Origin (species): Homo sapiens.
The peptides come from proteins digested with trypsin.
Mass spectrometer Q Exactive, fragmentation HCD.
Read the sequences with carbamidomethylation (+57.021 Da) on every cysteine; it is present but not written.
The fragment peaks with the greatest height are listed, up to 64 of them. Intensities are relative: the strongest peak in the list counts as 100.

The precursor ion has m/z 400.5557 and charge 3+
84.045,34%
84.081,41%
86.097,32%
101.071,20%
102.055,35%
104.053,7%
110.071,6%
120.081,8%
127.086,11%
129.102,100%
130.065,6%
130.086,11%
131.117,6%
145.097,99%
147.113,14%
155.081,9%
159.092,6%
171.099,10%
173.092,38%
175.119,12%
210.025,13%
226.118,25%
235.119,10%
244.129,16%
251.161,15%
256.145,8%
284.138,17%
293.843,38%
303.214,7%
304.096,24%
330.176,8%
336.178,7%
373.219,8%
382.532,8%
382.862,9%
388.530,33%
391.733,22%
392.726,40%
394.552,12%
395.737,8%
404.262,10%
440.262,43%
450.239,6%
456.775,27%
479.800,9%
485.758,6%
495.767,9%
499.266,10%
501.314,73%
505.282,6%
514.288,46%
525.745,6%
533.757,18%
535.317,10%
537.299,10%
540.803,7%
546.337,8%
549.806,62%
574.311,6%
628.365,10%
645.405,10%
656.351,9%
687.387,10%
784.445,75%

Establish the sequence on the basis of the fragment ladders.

Precursor m/z 400.5557, charge 3+, neutral mass 1198.645 Da.

y ions in order from the C-terminus, measured from water plus a proton (19.018):
y1 147.113: +128.095 = K
y2 303.214: +156.101 = R
y3 404.262: +101.048 = T
y4 501.314: +97.052 = P
y5 687.387: +186.073 = W
y6 784.445: +97.058 = P
The last y ion falls 415.21 short of MH+, which corresponds to an unread stretch

What the steps support is (415.21 Da)PWPTRK; they leave the rest open.

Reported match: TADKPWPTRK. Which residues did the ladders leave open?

Gap 415.21 -> TADK (415.207)
Whole peptide: calculated 1198.646 Da, measured 1198.645.

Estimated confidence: 99%
Annotated peaks:
84.081 imm K-NH3
129.102 y1-H2O
130.086 y1-NH3
145.097 a2
147.113 y1
155.081 b2-H2O
159.092 imm W
173.092 b2
244.129 internal DK
251.161 y4^2
256.145 internal PW-CO
284.138 internal PW
303.214 y2
392.726 y6^2
394.552 p-H2O^3
404.262 y3
456.775 y7^2
501.314 y4
505.282 y8-H2O^2
514.288 y8^2
540.803 y9-H2O^2
549.806 y9^2
687.387 y5
784.445 y6